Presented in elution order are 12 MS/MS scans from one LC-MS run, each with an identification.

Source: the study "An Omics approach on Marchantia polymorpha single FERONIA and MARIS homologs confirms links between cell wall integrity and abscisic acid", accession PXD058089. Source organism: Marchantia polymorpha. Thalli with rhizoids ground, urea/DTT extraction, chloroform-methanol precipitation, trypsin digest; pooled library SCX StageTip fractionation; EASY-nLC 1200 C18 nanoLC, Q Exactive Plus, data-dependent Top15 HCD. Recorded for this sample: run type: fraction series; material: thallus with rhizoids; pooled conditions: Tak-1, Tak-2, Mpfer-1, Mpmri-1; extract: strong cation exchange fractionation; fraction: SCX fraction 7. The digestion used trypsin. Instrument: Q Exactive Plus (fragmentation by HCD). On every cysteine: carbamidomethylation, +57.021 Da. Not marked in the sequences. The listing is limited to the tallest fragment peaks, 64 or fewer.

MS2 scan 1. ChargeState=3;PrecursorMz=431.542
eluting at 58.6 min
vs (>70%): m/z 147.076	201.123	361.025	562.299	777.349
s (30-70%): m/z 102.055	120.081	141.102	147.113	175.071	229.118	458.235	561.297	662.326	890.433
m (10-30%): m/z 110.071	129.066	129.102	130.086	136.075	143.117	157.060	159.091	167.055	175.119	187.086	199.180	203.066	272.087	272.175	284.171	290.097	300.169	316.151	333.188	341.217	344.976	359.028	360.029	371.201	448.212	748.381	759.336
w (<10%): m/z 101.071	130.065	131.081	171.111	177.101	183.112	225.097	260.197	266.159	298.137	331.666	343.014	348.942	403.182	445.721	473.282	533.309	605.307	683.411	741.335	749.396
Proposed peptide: SSDLLDGFSSHK - 99%
Identified fragments: 147.113 (y1), 284.171 (y2), 371.201 (y3), 458.235 (y4), 605.307 (y5), 662.326 (y6), 331.666 (y6^2+), 777.349 (y7), 890.433 (y8), 445.721 (y8^2+), 175.071 (b2), 290.097 (b3), 403.182 (b4), 129.102 (y1-18), 130.086 (y1-17), 266.159 (y2-18), 177.101 (y3-18^2+), 759.336 (y7-18), 157.060 (b2-18), 272.087 (b3-18), 147.076 (a2), 298.137 (internal SDL-18), 316.151 (internal SDL), 110.071 (immonium H), 120.081 (immonium F)

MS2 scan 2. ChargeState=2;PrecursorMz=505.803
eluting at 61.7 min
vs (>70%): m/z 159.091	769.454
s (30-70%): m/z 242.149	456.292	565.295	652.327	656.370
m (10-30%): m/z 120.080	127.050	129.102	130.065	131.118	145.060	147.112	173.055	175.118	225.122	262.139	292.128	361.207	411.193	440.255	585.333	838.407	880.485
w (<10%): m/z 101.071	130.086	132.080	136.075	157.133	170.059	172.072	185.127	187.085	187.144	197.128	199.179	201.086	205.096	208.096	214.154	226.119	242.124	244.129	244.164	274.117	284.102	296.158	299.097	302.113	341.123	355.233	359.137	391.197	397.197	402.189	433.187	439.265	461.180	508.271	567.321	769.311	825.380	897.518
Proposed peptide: IQLAEPALR - 99%
Identified fragments: 175.118 (y1), 456.292 (y4), 585.333 (y5), 656.370 (y6), 769.454 (y7), 897.518 (y8), 242.149 (b2), 355.233 (b3), 439.265 (y4-17), 567.321 (y5-18), 880.485 (y8-17), 440.255 (y8-18^2+), 225.122 (b2-17), 214.154 (a2), 101.071 (immonium Q)
Further peaks fit a co-eluting peptide: GDWSGFVDK (2+, m/z 505.74): 147.112 (y1), 173.055 (b2), 262.139 (y2), 359.137 (b3), 361.207 (y3), 565.295 (y5), 652.327 (y6), 838.407 (y7)

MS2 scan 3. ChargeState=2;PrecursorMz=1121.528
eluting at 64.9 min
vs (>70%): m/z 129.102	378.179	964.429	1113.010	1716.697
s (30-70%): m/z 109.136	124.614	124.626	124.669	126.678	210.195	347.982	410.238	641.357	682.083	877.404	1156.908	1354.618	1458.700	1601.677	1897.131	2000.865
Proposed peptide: KIANVDCSYNLSQEELCAK - 90%
Identified fragments: 378.179 (y3), 877.404 (y7), 964.429 (y8), 1354.618 (y11), 1601.677 (y13), 1716.697 (y14), 2000.865 (y17), 641.357 (b6), 129.102 (y1-18), 410.238 (b4-17), 1113.010 (precursor-17^2+)

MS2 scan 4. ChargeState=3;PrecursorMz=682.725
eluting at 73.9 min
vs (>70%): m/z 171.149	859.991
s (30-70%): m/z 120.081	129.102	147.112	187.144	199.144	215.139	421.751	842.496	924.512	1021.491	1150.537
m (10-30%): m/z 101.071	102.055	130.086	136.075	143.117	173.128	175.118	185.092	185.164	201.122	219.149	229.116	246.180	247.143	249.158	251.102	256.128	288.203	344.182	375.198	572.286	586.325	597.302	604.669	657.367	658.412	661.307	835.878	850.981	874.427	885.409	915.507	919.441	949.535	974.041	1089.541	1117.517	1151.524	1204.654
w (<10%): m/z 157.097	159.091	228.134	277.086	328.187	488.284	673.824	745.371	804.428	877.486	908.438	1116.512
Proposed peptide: VVEPLRPSAPGTPSPLSTIK - 90%
Identified fragments: 147.112 (y1), 658.412 (y6), 842.496 (y8), 421.751 (y8^2+), 859.991 (y17^2+), 924.512 (y18^2+), 974.041 (y19^2+), 199.144 (b2), 328.187 (b3), 949.535 (b9), 1204.654 (b12), 129.102 (y1-18), 130.086 (y1-17), 850.981 (y17-18^2+), 915.507 (y18-18^2+), 171.149 (a2), 256.128 (internal PSA), 102.055 (immonium E)

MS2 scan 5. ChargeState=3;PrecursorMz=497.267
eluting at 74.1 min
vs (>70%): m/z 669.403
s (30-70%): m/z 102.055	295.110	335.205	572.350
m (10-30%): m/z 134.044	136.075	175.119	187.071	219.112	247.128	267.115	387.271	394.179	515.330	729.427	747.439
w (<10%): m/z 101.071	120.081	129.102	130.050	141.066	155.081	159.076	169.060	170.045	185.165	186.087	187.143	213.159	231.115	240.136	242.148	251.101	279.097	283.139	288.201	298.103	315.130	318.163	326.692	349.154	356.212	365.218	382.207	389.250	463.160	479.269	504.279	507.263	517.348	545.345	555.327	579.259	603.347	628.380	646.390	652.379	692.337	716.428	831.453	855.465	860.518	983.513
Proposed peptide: YMVIQGEPGQVLR - 99%
Identified fragments: 175.119 (y1), 288.201 (y2), 387.271 (y3), 515.330 (y4), 572.350 (y5), 669.403 (y6), 335.205 (y6^2+), 855.465 (y8), 295.110 (b2), 394.179 (b3), 507.263 (b4), 692.337 (b6), 555.327 (y5-17), 652.379 (y6-17), 326.692 (y6-17^2+), 267.115 (a2), 479.269 (a4), 155.081 (internal PG), 159.076 (internal GE-28), 169.060 (internal GE-18), 185.165 (internal VI-28), 186.087 (internal QG), 187.071 (internal GE), 213.159 (internal VI), 231.115 (internal MV), 242.148 (internal IQ), 283.139 (internal PGQ), 315.130 (internal QGE), 382.207 (internal PGQV), 101.071 (immonium Q), 102.055 (immonium E), 136.075 (immonium Y)

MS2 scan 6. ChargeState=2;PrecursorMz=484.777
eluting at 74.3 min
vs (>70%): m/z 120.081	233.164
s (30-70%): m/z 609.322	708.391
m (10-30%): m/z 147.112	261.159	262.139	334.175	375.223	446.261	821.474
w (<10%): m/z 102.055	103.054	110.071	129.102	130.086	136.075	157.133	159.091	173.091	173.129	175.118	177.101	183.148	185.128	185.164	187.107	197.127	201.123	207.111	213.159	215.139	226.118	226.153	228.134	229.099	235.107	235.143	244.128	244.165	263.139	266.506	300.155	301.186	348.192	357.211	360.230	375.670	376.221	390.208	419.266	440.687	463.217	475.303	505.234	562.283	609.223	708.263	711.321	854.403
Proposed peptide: FLVYALDK - 99%
Identified fragments: 147.112 (y1), 262.139 (y2), 375.223 (y3), 446.261 (y4), 609.322 (y5), 708.391 (y6), 821.474 (y7), 261.159 (b2), 360.230 (b3), 129.102 (y1-18), 130.086 (y1-17), 244.128 (y2-18), 357.211 (y3-18), 233.164 (a2), 157.133 (internal AL-28), 185.128 (internal AL), 185.164 (internal LV-28), 207.111 (internal YA-28), 213.159 (internal LV), 235.107 (internal YA), 235.143 (internal VY-28), 263.139 (internal VY), 300.155 (internal ALD), 334.175 (internal VYA), 348.192 (internal YAL), 376.221 (internal LVY), 463.217 (internal YALD), 120.081 (immonium F), 136.075 (immonium Y)

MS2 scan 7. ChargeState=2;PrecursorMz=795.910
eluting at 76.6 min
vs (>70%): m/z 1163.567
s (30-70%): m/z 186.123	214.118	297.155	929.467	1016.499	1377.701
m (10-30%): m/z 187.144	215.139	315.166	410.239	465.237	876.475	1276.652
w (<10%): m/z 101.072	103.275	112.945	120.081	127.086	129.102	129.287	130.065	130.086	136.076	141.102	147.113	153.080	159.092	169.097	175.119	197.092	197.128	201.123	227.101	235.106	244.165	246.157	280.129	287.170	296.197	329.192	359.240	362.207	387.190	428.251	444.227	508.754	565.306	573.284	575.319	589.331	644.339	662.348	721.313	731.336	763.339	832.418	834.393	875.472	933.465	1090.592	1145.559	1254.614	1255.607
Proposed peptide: NVTIFSPNETELAR - 99%
Identified fragments: 175.119 (y1), 246.157 (y2), 359.240 (y3), 589.331 (y5), 832.418 (y7), 929.467 (y8), 465.237 (y8^2+), 1016.499 (y9), 508.754 (y9^2+), 1163.567 (y10), 1276.652 (y11), 1377.701 (y12), 214.118 (b2), 315.166 (b3), 428.251 (b4), 575.319 (b5), 662.348 (b6), 1145.559 (y10-18), 573.284 (y10-18^2+), 197.092 (b2-17), 297.155 (b3-18), 410.239 (b4-18), 644.339 (b6-18), 186.123 (a2), 287.170 (a3), 187.144 (internal TI-28), 197.128 (internal TI-18), 201.123 (internal VT), 215.139 (internal TI), 235.106 (internal FS), 362.207 (internal TIF), 120.081 (immonium F)

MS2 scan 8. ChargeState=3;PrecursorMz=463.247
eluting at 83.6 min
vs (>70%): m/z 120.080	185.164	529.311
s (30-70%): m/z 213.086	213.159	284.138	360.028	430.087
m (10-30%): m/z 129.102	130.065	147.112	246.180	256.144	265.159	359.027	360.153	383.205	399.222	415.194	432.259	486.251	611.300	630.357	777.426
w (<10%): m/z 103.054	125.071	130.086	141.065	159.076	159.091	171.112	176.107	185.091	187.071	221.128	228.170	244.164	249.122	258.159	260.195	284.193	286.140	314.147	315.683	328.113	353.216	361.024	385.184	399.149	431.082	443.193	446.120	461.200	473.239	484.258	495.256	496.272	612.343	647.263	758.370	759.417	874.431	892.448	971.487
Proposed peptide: LVADPDFTPWVK - 99%
Identified fragments: 147.112 (y1), 246.180 (y2), 432.259 (y3), 529.311 (y4), 265.159 (y4^2+), 630.357 (y5), 315.683 (y5^2+), 777.426 (y6), 892.448 (y7), 495.256 (y8^2+), 213.159 (b2), 284.193 (b3), 399.222 (b4), 496.272 (b5), 611.300 (b6), 758.370 (b7), 129.102 (y1-18), 130.086 (y1-17), 228.170 (y2-18), 612.343 (y5-18), 759.417 (y6-18), 971.487 (y8-18), 486.251 (y8-18^2+), 185.164 (a2), 159.076 (internal AD-28), 171.112 (internal VA), 185.091 (internal DP-28), 187.071 (internal AD), 213.086 (internal DP), 221.128 (internal FT-28), 249.122 (internal FT), 256.144 (internal PW-28), 284.138 (internal PW), 286.140 (internal VAD), 328.113 (internal DPD), 360.153 (internal PDF), 383.205 (internal PWV), 385.184 (internal TPW), 399.149 (internal ADPD), 461.200 (internal PDFT), 120.080 (immonium F), 159.091 (immonium W)

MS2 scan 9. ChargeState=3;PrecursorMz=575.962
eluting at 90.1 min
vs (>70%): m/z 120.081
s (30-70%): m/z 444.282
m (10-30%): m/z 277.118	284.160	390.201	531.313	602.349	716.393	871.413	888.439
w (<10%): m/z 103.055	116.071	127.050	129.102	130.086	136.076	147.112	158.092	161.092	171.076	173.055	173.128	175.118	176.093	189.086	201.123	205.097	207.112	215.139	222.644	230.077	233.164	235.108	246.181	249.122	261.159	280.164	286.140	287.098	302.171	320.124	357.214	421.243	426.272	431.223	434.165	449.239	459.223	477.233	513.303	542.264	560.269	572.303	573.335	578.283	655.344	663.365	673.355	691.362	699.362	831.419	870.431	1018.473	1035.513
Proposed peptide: TSLFELFGDNASPTVK - 99%
Identified fragments: 147.112 (y1), 246.181 (y2), 444.282 (y4), 222.644 (y4^2+), 531.313 (y5), 602.349 (y6), 716.393 (y7), 831.419 (y8), 888.439 (y9), 1035.513 (y10), 189.086 (b2), 302.171 (b3), 449.239 (b4), 578.283 (b5), 691.362 (b6), 129.102 (y1-18), 130.086 (y1-17), 426.272 (y4-18), 513.303 (y5-18), 699.362 (y7-17), 870.431 (y9-18), 871.413 (y9-17), 1018.473 (y10-17), 171.076 (b2-18), 284.160 (b3-18), 560.269 (b5-18), 673.355 (b6-18), 161.092 (a2), 421.243 (a4), 173.055 (internal GD), 173.128 (internal SL-28), 201.123 (internal SL), 205.097 (internal FG), 230.077 (internal DN), 233.164 (internal LF-28), 249.122 (internal FE-28), 261.159 (internal LF), 277.118 (internal FE), 286.140 (internal SPT), 287.098 (internal GDN), 320.124 (internal FGD), 390.201 (internal LFE), 434.165 (internal FGDN), 477.233 (internal SLFE), 120.081 (immonium F)

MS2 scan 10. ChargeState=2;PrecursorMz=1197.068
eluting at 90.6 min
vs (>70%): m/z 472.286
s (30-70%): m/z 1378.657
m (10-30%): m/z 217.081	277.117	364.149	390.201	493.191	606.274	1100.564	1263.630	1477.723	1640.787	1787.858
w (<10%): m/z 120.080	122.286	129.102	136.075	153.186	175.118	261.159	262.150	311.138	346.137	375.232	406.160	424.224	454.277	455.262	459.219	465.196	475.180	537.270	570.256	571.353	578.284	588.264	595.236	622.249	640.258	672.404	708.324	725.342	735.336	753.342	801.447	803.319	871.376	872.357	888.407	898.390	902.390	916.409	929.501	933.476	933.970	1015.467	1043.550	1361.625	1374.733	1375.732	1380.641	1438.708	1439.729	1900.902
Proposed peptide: SEFEIFYVDYGNQETVPLSR - 99%
Identified fragments: 175.118 (y1), 262.150 (y2), 375.232 (y3), 472.286 (y4), 571.353 (y5), 672.404 (y6), 801.447 (y7), 929.501 (y8), 1043.550 (y9), 1100.564 (y10), 1263.630 (y11), 1378.657 (y12), 1477.723 (y13), 1640.787 (y14), 1787.858 (y15), 217.081 (b2), 364.149 (b3), 493.191 (b4), 606.274 (b5), 753.342 (b6), 916.409 (b7), 1015.467 (b8), 454.277 (y4-18), 455.262 (y4-17), 1361.625 (y12-17), 346.137 (b3-18), 475.180 (b4-18), 588.264 (b5-18), 735.336 (b6-18), 898.390 (b7-18), 465.196 (a4), 578.284 (a5), 888.407 (a7), 261.159 (internal IF), 277.117 (internal EF), 311.138 (internal FY), 390.201 (internal FEI), 406.160 (internal EFE), 424.224 (internal IFY), 537.270 (internal FEIF), 120.080 (immonium F), 136.075 (immonium Y)

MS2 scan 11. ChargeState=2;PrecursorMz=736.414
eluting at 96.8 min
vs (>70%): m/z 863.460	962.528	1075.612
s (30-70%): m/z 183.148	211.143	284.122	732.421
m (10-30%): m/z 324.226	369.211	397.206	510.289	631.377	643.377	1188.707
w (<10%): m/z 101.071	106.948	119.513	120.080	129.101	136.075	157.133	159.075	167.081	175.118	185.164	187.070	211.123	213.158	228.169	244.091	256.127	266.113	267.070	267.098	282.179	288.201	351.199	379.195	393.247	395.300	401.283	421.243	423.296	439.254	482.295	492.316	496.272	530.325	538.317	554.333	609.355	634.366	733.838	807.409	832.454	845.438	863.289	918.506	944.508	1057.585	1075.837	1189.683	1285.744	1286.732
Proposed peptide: DAPILVMTTEILR - 99%
Identified fragments: 175.118 (y1), 288.201 (y2), 401.283 (y3), 530.325 (y4), 631.377 (y5), 732.421 (y6), 863.460 (y7), 962.528 (y8), 1075.612 (y9), 1285.744 (y11), 643.377 (y11^2+), 187.070 (b2), 284.122 (b3), 397.206 (b4), 510.289 (b5), 609.355 (b6), 634.366 (y11-18^2+), 266.113 (b3-18), 379.195 (b4-18), 159.075 (a2), 256.127 (a3), 369.211 (a4), 482.295 (a5), 183.148 (internal PI-28), 185.164 (internal LV-28), 211.143 (internal PI), 213.158 (internal LV), 282.179 (internal API), 324.226 (internal PIL), 423.296 (internal PILV), 554.333 (internal PILVM)

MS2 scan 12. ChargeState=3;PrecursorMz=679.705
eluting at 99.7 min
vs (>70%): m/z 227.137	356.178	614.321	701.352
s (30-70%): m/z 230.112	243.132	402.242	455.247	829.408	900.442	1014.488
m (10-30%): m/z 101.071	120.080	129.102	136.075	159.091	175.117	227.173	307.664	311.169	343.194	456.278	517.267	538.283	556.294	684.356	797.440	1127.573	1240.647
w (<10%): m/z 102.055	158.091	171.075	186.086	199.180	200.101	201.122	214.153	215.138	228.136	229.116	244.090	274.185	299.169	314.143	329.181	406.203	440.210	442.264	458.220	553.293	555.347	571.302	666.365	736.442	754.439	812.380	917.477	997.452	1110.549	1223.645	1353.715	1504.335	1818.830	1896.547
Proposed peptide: [Acetyl]-ALEVTQILLNAQSPDGAVR - 99%
Identified fragments: 175.117 (y1), 274.185 (y2), 402.242 (y4), 517.267 (y5), 614.321 (y6), 307.664 (y6^2+), 701.352 (y7), 829.408 (y8), 900.442 (y9), 1014.488 (y10), 1127.573 (y11), 1240.647 (y12), 227.137 (b2), 356.178 (b3), 455.247 (b4), 556.294 (b5), 684.356 (b6), 797.440 (b7), 158.091 (y1-17), 812.380 (y8-17), 406.203 (y8-18^2+), 997.452 (y10-17), 1110.549 (y11-17), 538.283 (b5-18), 186.086 (internal NA), 199.180 (internal IL-28), 200.101 (internal AQ), 201.122 (internal VT), 215.138 (internal LE-28), 227.173 (internal IL), 229.116 (internal EV), 230.112 (internal TQ), 243.132 (internal LE), 244.090 (internal DGA), 299.169 (internal LNA), 311.169 (internal VTQ-18), 314.143 (internal NAQ), 329.181 (internal VTQ), 343.194 (internal TQI), 440.210 (internal PDGAV), 442.264 (internal VTQI), 456.278 (internal TQIL), 458.220 (internal EVTQ), 101.071 (immonium Q), 102.055 (immonium E)